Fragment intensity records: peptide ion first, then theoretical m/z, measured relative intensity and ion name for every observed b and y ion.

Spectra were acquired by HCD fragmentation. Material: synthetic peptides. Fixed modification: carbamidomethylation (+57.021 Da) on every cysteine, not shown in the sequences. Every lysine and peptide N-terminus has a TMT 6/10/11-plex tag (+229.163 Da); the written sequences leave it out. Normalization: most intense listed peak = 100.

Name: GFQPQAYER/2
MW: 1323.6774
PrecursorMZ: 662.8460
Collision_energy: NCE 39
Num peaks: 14
175.119 100 y1
287.192 10 b1
304.162 4 y2
434.260 17 b2
467.225 2 y3
538.262 4 y4
562.319 44 b3
659.371 2 b4
763.373 18 y6
787.430 10 b5
858.467 11 b6
891.432 2 y7
1021.530 3 b7
1038.500 2 y8

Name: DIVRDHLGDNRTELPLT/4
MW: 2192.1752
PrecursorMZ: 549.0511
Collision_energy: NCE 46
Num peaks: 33
120.066 91 y1
233.150 2 y2
322.517 2 b6+++
330.202 3 y3
345.197 34 b1
357.229 16 b4++
414.742 83 b5++
415.243 30 y7++
417.561 4 b9+++
455.909 2 y12+++
458.281 20 b2
483.272 39 b6++
507.609 27 b11+++
539.814 8 b7++
541.292 16 b12+++
557.350 12 b3
568.325 10 b8++
579.308 7 y15+++
584.306 100 b13+++
617.002 2 y16+++
622.001 4 b14+++
625.838 75 b9++
654.352 5 b15+++
682.860 11 b10++
683.360 9 y12++
713.451 2 b4
811.434 18 b12++
828.478 4 b5
829.478 2 y7
868.458 2 y15++
875.955 3 b13++
965.537 1 b6
1250.669 1 b9

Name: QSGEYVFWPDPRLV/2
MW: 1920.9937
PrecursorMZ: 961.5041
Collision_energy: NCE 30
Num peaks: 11
358.229 4 b1
445.261 1 b2
484.324 100 y4
631.325 4 b4
696.404 1 y6
794.388 5 b5
846.423 1 b12++
893.457 10 b6
1040.525 10 b7
1226.604 6 b8
1438.684 23 b10

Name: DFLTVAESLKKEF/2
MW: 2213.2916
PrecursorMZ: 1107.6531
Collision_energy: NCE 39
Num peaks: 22
345.197 100 b1
492.266 76 b2
605.350 54 b3
652.387 22 y3
705.424 7 y8++
706.397 66 b4
781.963 8 b10++
805.466 30 b5
876.503 24 b6
935.558 10 y12++
960.592 13 b11++
1005.545 16 b7
1009.645 19 y4
1025.114 14 b12++
1092.578 11 b8
1122.729 11 y5
1209.761 21 y6
1338.803 12 y7
1409.840 18 y8
1508.909 9 y9
1609.957 11 y10
1723.041 7 y11

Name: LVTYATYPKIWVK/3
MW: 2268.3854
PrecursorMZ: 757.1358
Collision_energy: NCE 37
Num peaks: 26
343.254 87 b1
376.276 66 y1
442.323 56 b2
475.344 32 y2
543.370 33 b3
614.913 100 y6++
661.423 51 y3
696.444 21 y7++
706.434 24 b4
746.968 14 y8++
748.450 37 b9++
774.508 21 y4
777.471 31 b5
782.487 12 y9++
804.992 17 b10++
864.018 9 y10++
878.518 26 b6
898.032 9 b11++
914.542 18 y11++
947.566 8 b12++
964.076 16 y12++
1041.582 10 b7
1131.765 3 y5
1228.818 16 y6
1391.881 3 y7
1492.929 1 y8

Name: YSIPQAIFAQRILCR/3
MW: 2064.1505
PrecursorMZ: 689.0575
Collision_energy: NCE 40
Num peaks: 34
175.119 31 y1
335.150 6 y2
359.213 1 y5++
393.234 18 b1
423.242 2 y6++
448.234 8 y3
458.761 2 y7++
480.266 52 b2
532.295 2 y8++
561.318 11 y4
588.837 2 y9++
593.350 100 b3
624.356 2 y10++
688.385 3 y11++
690.402 5 b4
717.419 1 y5
736.911 30 y12++
752.927 3 b11++
793.453 4 y13++
809.469 2 b12++
818.461 19 b5
836.969 9 y14++
845.477 2 y6
866.011 1 b13++
889.498 23 b6
916.515 1 y7
946.027 4 b14++
1002.582 5 b7
1063.583 3 y8
1149.651 1 b8
1176.667 1 y9
1220.688 2 b9
1247.704 1 y10
1472.815 5 y12

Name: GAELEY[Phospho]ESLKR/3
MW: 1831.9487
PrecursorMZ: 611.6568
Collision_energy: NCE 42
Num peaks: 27
175.119 100 y1
266.692 17 y2++
287.192 24 b1
323.234 14 y3++
358.229 36 b2
366.750 56 y4++
431.271 8 y5++
487.271 98 b3
532.377 4 y2
552.786 20 y6++
600.355 51 b4
617.308 3 y7++
645.461 2 y3
673.850 11 y8++
729.398 63 b5
732.493 6 y4
738.371 3 y9++
773.889 6 y10++
829.926 19 b10++
861.536 3 y5
972.428 10 b6
1101.470 6 b7
1104.565 3 y6
1188.502 3 b8
1233.608 2 y7
1301.586 2 b9
1346.692 3 y8

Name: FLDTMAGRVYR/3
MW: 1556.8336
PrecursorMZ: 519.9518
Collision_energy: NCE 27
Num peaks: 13
175.119 8 y1
338.182 1 y2
377.239 3 b1
437.251 2 y3
477.253 100 y8++
490.323 2 b2
561.302 3 b8++
591.308 3 y10++
605.350 41 b3
610.837 2 b9++
692.368 8 b10++
706.397 9 b4
837.438 2 b5

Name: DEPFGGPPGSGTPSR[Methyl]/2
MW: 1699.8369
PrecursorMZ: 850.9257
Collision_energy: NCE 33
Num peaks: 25
189.135 21 y1
345.197 61 b1
373.219 11 y3
435.227 9 y9++
474.240 100 b2
531.289 5 y5
565.783 1 y12++
571.292 9 b3
614.309 6 y13++
618.321 4 y6
675.342 3 y7
718.361 19 b4
772.395 10 y8
775.382 17 b5
832.404 49 b6
869.448 27 y9
926.469 12 y10
929.457 6 b7
983.490 18 y11
1083.531 3 b9
1130.559 8 y12
1227.612 55 y13
1328.632 12 b12
1356.654 18 y14
1512.717 3 b14

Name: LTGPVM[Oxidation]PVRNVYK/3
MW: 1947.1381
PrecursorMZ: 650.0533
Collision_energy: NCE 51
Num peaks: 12
343.254 67 b1
376.276 49 y1
444.302 37 b2
501.323 100 b3
539.339 48 y2
552.840 7 y7++
598.376 11 b4
638.407 15 y3
697.445 33 b5
752.450 18 y4
844.480 2 b6
1104.673 2 y7

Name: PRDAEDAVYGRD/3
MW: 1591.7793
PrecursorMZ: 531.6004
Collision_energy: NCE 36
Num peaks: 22
134.045 5 y1
242.166 8 b2++
255.619 2 y4++
290.146 2 y2
299.679 36 b3++
347.167 12 y3
399.719 18 b5++
457.232 100 b6++
492.751 28 b7++
510.231 47 y4
542.285 30 b8++
609.299 18 y5
623.817 7 b9++
680.336 45 y6
795.363 13 y7
798.431 3 b5
913.458 4 b6
924.406 4 y8
984.495 8 b7
995.443 10 y9
1083.563 5 b8
1110.470 2 y10

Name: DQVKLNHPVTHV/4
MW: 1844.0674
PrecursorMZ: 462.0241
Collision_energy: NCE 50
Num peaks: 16
118.086 16 y1
255.145 86 y2
276.661 7 y5++
345.197 83 b1
356.193 34 y3
431.927 4 b7+++
455.261 9 y4
465.295 100 b4++
473.256 99 b2
521.837 26 b5++
552.314 11 y5
572.324 35 b3
578.858 69 b6++
647.388 8 b7++
745.448 6 b9++
929.582 3 b4

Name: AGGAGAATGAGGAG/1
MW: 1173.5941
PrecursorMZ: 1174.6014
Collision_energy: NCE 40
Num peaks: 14
147.076 2 y2
261.119 2 y4
301.207 44 b1
358.229 26 b2
389.178 2 y6
415.250 55 b3
486.287 51 b4
543.309 100 b5
614.346 83 b6
685.383 35 b7
786.431 15 b8
843.452 15 b9
914.489 5 b10
971.511 4 b11

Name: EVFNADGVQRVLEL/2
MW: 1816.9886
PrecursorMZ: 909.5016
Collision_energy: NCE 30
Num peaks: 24
261.145 2 y2
359.213 43 b1
374.229 1 y3
458.281 28 b2
605.350 14 b3
629.398 4 y5
673.357 21 b10++
719.393 12 b4
722.891 11 b11++
757.457 5 y6
779.433 23 b12++
790.430 9 b5
843.954 51 b13++
856.525 2 y7
905.457 85 b6
913.547 100 y8
962.478 7 b7
1028.573 7 y9
1061.547 12 b8
1099.611 6 y10
1189.605 3 b9
1213.654 9 y11
1360.722 13 y12
1459.790 9 y13